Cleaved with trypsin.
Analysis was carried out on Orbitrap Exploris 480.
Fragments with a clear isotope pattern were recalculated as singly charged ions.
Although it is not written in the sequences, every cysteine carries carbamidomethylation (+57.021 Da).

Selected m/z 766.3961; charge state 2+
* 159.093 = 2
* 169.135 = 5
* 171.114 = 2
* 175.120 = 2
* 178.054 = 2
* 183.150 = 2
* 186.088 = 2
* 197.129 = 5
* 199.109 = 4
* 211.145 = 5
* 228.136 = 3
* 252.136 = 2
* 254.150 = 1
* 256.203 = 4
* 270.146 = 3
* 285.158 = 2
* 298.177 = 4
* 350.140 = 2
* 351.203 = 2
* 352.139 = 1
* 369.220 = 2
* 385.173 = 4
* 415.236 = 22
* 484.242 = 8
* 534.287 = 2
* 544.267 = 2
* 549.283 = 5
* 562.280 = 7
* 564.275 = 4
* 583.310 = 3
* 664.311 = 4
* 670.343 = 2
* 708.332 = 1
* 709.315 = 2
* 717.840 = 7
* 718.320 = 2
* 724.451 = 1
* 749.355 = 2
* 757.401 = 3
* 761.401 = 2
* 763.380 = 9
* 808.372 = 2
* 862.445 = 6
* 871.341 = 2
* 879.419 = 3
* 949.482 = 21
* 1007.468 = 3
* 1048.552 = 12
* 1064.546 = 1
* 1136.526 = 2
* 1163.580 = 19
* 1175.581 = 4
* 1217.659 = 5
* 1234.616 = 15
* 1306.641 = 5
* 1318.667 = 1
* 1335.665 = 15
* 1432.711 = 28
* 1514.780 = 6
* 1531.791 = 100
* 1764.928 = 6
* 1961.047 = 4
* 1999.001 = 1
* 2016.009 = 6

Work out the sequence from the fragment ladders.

From precursor m/z 766.3961 and charge 2+, the neutral mass comes to 1530.778 Da.

Series: y; read from: C-terminus; start: water plus a proton (19.018):
y1 175.120: +156.102 = R
y? 549.283: +374.163 = a stretch of undetermined residues
y? 664.311: +115.028 = D
y? 763.380: +99.069 = V
y? 862.445: +99.065 = V
y? 949.482: +87.037 = S
y? 1048.552: +99.070 = V
y? 1163.580: +115.028 = perhaps D
y? 1234.616: +71.036 = A
y? 1335.665: +101.049 = T
y? 1432.711: +97.046 = P
Going from the last y ion to the whole peptide (MH+): 99.07 = V

For the b series, read from the N-terminus and start from a proton (1.007):
b2 197.129: +196.122 = a gap consistent with P + V
b3 298.177: +101.048 = T
b? 484.242: +186.065 = a gap consistent with W, or A + D, or E + G
b? 583.310: +99.068 = V
b? 670.343: +87.033 = S

The steps fix VPTA<gap 115.028>VSVVD<gap 374.163>R, where a mass stands for residues that they leave open.

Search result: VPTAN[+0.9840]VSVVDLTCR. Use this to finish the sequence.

115.028 Da is N[+0.9840], whose residues add up to 115.027.
374.163 Da is LTC[+57.0215], whose residues add up to 374.162.
The peptide's calculated mass is 1530.771 Da.

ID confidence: near certain
Fragment ions:
169.14  a2
171.11  internal-PT-CO
175.12  y1
197.13  b2
199.11  internal-PT
252.14  internal-PTA-H2O
270.15  internal-PTA
298.18  b3
351.20  b4-H2O
385.17  internal-PTAN[+0.9840]
484.24  b5
549.28  y4
583.31  b6
664.31  y5
670.34  b7
763.38  y6
862.45  y7
949.48  y8
1048.55  y9
1163.58  y10
1234.62  y11
1335.67  y12
1432.71  y13
1531.79  p